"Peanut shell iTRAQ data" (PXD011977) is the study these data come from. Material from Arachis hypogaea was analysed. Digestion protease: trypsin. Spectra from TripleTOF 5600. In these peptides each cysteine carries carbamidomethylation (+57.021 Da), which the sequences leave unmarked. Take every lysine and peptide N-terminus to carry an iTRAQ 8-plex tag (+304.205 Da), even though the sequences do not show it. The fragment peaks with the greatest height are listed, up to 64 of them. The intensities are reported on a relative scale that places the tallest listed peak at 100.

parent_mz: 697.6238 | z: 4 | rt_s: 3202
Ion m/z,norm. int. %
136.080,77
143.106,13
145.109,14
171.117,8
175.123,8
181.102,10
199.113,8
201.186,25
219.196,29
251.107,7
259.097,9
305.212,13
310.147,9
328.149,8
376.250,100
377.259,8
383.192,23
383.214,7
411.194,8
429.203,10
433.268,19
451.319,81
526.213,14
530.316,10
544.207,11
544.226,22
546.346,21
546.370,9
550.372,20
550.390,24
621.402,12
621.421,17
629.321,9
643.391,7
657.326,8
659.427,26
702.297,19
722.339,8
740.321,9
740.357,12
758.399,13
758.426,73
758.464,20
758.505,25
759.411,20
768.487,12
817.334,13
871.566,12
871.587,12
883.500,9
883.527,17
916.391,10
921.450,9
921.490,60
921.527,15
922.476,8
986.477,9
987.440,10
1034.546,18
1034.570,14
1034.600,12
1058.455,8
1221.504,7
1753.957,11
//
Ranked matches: {"APGLDYIPTETDLTIDFAVK": 0.99}
Explained intensity: 42%; Cleavages seen: 10 of 19; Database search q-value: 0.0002
Ions assigned:
m/z 451.319: y1
m/z 550.390: y2
m/z 621.421: y3
m/z 768.487: y4
m/z 883.527: y5
m/z 1753.957: y13
m/z 376.250: b1
m/z 530.316: b3
m/z 758.426: b5
m/z 921.490: b6
m/z 1034.570: b7
m/z 328.149: internal PTE
m/z 383.192: internal PGLD
m/z 544.226: internal PTETD
m/z 305.212: whole tag